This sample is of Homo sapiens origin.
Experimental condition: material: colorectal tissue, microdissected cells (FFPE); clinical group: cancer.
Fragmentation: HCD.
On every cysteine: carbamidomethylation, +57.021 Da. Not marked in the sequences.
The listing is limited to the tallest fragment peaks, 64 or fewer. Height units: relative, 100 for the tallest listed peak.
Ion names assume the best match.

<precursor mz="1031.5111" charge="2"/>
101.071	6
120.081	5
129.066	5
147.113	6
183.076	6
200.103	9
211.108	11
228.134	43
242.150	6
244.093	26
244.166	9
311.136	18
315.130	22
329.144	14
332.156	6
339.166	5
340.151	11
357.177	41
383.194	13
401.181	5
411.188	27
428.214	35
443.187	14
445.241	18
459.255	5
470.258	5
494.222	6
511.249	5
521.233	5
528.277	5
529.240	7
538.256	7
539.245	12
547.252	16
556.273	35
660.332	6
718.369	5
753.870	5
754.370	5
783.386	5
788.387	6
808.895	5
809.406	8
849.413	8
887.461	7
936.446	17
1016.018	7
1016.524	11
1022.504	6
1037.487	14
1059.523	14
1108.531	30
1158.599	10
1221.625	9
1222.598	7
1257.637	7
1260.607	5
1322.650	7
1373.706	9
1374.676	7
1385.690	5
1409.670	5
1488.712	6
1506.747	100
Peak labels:
1506.747 y14
228.134 b2
357.177 b3
428.214 b4
556.273 b5
1108.531 y10
411.188 b4-NH3
244.093 int(NE)
315.130 int(NEA)
311.136 int(EAQ-H2O)
936.446 y8
443.187 int(NEAQ)
329.144 int(EAQ)
1037.487 y9
539.245 b5-NH3
340.151 b3-NH3
211.108 b2-NH3
200.103 int(AQ)
1221.625 y11
849.413 y7
538.256 b5-H2O
1322.650 y12
1022.504 parent-H2O^2
101.071 imm Q
339.166 b3-H2O
754.370 y14^2+i
718.369 y6
808.895 y15-H2O^2
753.870 y14^2
528.277 a5
470.258 int(PSTIA)
Peptide matches:
1. LNEAQPSTIATSMRDSLID - 0.98
Modified residues: none; Calculated monoisotopic mass: 2061.0048 Da; Error: +1.4 ppm; Intensity explained: 69%; Bonds covered: 11 of 18; Taxon: Homo sapiens; Observed mass: 2061.008 Da